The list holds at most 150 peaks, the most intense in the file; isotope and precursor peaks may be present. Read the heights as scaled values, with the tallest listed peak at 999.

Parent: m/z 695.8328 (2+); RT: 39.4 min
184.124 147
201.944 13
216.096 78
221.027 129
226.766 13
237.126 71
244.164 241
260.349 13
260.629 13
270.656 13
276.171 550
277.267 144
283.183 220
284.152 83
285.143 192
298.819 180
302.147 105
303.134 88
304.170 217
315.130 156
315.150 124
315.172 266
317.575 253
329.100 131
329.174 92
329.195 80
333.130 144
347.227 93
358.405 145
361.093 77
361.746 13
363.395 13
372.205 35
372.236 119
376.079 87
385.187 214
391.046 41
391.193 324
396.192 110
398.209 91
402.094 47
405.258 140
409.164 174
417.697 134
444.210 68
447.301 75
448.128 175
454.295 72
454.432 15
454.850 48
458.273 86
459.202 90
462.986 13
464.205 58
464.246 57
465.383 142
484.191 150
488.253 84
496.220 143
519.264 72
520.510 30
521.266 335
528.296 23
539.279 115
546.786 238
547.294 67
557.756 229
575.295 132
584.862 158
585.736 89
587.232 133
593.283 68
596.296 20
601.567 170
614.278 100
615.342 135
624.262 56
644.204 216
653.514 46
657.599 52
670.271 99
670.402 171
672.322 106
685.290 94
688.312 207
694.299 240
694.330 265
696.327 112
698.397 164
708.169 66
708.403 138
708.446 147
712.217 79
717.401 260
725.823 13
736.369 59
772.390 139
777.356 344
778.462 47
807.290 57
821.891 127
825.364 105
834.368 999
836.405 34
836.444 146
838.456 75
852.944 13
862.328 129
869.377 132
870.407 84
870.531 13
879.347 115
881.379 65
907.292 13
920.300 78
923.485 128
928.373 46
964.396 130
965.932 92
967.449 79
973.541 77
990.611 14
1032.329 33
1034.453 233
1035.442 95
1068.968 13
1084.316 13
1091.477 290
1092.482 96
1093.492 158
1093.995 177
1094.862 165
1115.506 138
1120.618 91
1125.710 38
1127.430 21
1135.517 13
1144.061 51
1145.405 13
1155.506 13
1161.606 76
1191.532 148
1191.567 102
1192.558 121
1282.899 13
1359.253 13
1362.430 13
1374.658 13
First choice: ISVGAEGPSMADTR
Confidence: high, 99%
Also possible: none
PTMs: none | Mass error: -3.4 ppm | Protein match: 5-oxoprolinase (Oplah, P97608) | Location: 719-732 | Taxon: Rattus norvegicus | Stretches of unproven order: I1-V3, A5-E6, P8-S9, M10-A11, T13-R14
Peak annotations:
m/z 276.171: y2
m/z 391.193: y3
m/z 593.283: y5
m/z 777.356: y7
m/z 834.368: y8
m/z 417.697: y8(2+)
m/z 1034.453: y10
m/z 1091.477: y11
m/z 1115.506: b12
m/z 539.279: b6-18
m/z 596.296: b7-18
m/z 315.130: int GAEG
m/z 1092.482: y11 13C

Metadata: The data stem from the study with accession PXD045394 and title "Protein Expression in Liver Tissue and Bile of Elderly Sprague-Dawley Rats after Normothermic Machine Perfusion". Organism of origin: Rattus norvegicus. The sample: strain: Sprague-Dawley; material: liver tissue. Digestion of the proteins employed trypsin. Instrument of acquisition: impact II.